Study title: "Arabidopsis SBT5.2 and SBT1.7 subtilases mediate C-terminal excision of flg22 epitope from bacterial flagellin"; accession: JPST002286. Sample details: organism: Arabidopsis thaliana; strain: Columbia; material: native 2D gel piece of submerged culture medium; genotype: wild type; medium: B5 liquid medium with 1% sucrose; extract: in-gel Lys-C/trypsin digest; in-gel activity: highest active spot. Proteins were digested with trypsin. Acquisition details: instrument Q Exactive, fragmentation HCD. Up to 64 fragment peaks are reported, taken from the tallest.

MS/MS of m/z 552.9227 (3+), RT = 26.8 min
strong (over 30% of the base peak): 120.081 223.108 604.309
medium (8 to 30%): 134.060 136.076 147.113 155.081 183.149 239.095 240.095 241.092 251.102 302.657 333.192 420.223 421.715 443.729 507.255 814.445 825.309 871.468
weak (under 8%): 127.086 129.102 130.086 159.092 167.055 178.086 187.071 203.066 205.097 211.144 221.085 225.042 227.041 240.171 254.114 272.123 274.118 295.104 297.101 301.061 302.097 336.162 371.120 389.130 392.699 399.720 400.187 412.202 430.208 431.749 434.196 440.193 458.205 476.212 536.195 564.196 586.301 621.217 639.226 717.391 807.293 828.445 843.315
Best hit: SYSDEGFGPIPSSWK (99%)
Modifications: none | Molecular formula: C76H105N17O25 | Calculated monoisotopic mass: 1655.7468 Da | Precursor mass error: -0.3 ppm | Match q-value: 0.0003 | Residues the ladder does not order: S1-Y2, S3-G6
Interpreted peaks:
120.08: imm F
127.09: int. GP-CO
129.10: y1-H2O
130.09: y1-NH3
136.08: imm Y
147.11: y1
155.08: int. GP
159.09: imm W
183.15: int. PI-CO
187.07: int. EG
203.07: int. SD
205.10: int. GF
211.14: int. PI
223.11: a2
251.10: b2
254.11: int. PSS-H2O
272.12: int. PSS
274.12: int. SW
302.10: int. DEG
302.66: y5(2+)
333.19: y2
389.13: int. SDEG
420.22: y3
458.21: int. PSSW
507.26: y4
564.20: b5-H2O
586.30: y5-H2O
604.31: y5
621.22: b6-H2O
639.23: b6
717.39: y6
814.45: y7
825.31: b8-H2O
843.32: b8
871.47: y8